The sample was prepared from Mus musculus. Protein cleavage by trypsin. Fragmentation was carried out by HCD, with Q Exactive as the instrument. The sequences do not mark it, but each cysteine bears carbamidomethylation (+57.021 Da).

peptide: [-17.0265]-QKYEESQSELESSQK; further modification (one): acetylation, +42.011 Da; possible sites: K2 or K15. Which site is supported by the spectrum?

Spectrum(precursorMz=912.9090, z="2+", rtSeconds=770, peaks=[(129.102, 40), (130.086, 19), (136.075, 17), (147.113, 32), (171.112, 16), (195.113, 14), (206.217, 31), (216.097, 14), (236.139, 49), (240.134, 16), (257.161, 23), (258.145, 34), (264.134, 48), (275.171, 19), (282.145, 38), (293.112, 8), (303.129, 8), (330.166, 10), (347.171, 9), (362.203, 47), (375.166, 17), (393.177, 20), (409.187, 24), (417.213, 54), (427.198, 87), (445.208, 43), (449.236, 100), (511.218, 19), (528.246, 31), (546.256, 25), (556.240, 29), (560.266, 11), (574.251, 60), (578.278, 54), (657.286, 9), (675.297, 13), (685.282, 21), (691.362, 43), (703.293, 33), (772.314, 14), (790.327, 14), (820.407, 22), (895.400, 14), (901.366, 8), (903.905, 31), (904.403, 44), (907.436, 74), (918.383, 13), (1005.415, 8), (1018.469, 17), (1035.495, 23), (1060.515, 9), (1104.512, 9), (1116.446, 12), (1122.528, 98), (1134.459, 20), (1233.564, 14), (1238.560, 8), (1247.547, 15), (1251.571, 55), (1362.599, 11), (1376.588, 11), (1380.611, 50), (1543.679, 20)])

The evidence from y4 at 449.236, y8 at 907.436 and y10 at 1122.528 fits K2 and not K15. The modification lies on K2, hence [-17.0265]-QK[+42.0106]YEESQSELESSQK.

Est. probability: 0.99
Marked peaks:
| m/z | ion |
|---|---|
| 147.113 | y1 |
| 275.171 | y2 |
| 362.203 | y3 |
| 449.236 | y4 |
| 578.278 | y5 |
| 691.362 | y6 |
| 820.407 | y7 |
| 907.436 | y8 |
| 1035.495 | y9 |
| 1122.528 | y10 |
| 1251.571 | y11 |
| 1380.611 | y12 |
| 1543.679 | y13 |
| 282.145 | b2 |
| 445.208 | b3 |
| 574.251 | b4 |
| 703.293 | b5 |
| 790.327 | b6 |
| 918.383 | b7 |
| 1005.415 | b8 |
| 1134.459 | b9 |
| 1247.547 | b10 |
| 1376.588 | b11 |
| 129.102 | y1-H2O |
| 130.086 | y1-NH3 |
| 257.161 | y2-H2O |
| 258.145 | y2-NH3 |
| 560.266 | y5-H2O |
| 1018.469 | y9-NH3 |
| 1104.512 | y10-H2O |
| 1233.564 | y11-H2O |
| 1362.599 | y12-H2O |
| 264.134 | b2-H2O |
| 427.198 | b3-H2O |
| 556.240 | b4-H2O |
| 685.282 | b5-H2O |
| 772.314 | b6-H2O |
| 1116.446 | b9-H2O |
| 417.213 | a3 |
| 546.256 | a4 |
| 675.297 | a5 |
| 903.905 | p-H2O 2+ |
| 904.403 | p-NH3 2+ |
| 216.097 | int(SQ) |
| 293.112 | int(YE) |
| 303.129 | int(SQS) |
| 330.166 | int(SEL) |
| 136.075 | Imm-Y |